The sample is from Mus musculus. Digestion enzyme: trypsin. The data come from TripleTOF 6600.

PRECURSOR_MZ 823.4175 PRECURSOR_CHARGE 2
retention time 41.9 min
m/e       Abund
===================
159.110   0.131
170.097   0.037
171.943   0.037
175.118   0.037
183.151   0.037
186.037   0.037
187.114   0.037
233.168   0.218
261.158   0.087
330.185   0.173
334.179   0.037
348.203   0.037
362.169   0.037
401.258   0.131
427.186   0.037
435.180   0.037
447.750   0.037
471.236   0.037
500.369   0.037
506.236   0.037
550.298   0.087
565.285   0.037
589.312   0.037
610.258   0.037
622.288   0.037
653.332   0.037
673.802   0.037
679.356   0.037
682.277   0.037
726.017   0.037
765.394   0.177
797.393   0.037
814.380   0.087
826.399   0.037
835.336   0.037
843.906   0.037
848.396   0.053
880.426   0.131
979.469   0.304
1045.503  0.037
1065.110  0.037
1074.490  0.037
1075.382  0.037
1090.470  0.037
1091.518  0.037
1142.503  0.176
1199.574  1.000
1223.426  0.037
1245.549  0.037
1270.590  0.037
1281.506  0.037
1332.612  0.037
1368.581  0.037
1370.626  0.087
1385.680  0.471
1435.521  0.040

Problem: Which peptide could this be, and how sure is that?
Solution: FISVGYVDNTEFVR
Reliability: fairly high

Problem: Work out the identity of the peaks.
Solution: 1199.574 is y_10+; 1385.680 is y_12+; 979.469 is y_8+; 233.168 is a_2+; 765.394 is y_6+; 1142.503 is y_9+; 330.185 is b_3-H2O+; 880.426 is y_7+; 261.158 is b_2+; 550.298 is y_4+; 814.380 is p-H2O++; 175.118 is y_1+; 348.203 is b_3+

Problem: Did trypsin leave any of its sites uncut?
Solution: There are none.

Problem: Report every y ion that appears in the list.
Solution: y1, y4, y6, y7, y8, y9, y10 and y12.

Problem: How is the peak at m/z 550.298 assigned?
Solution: It is y_4+ at m/z 550.298: the last 4 residues (EFVR), charge 1+.